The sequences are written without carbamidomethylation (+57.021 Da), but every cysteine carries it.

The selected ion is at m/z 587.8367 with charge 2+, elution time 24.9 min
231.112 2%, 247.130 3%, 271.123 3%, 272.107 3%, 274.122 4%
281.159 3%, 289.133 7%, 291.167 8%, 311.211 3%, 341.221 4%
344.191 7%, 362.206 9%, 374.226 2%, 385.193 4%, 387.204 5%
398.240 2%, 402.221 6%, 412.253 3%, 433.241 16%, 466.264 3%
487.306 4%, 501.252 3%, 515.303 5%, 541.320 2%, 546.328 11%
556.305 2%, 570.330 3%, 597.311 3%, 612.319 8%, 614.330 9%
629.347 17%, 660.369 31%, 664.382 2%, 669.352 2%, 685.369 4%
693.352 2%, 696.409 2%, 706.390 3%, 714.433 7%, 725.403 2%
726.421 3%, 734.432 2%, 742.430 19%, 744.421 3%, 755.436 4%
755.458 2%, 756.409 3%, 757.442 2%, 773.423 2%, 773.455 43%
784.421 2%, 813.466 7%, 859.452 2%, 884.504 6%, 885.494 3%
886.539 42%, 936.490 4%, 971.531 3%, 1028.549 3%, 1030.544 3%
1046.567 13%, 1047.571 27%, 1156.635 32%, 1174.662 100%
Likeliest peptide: KCILNIAASGK
Conf.: about even
Lower-ranked matches: KCLLNIAASGK [about even]
The I/L forms fit the peaks equally well.
Measured neutral mass: 1173.659 Da
Explained peaks, taking the likeliest candidate:
271.123,b2-H2O+
272.107,b2-NH3+
274.122,internal-CI
289.133,b2+
291.167,y3+
341.221,internal-ILN
344.191,y4-H2O+
362.206,y4+
374.226,a3+
385.193,b3-NH3+
387.204,internal-CIL
402.221,b3+
412.253,internal-LNIA
433.241,y5+
487.306,a4+
501.252,internal-CILN
515.303,b4+
546.328,y6+
612.319,b5-NH3+
629.347,b5+
660.369,y7+
714.433,a6+
725.403,b6-NH3+
742.430,b6+
755.436,y8-H2O+
773.455,y8+
813.466,b7+
884.504,b8+
886.539,y9+
971.531,b9+
1028.549,b10+
1046.567,y10+
1174.662,parent+

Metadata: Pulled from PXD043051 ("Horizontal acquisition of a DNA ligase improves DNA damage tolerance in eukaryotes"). The sample was taken from Adineta vaga. Experimental condition: material: whole animal soluble protein extract. The peptides result from digestion with trypsin. The instrument was timsTOF Pro.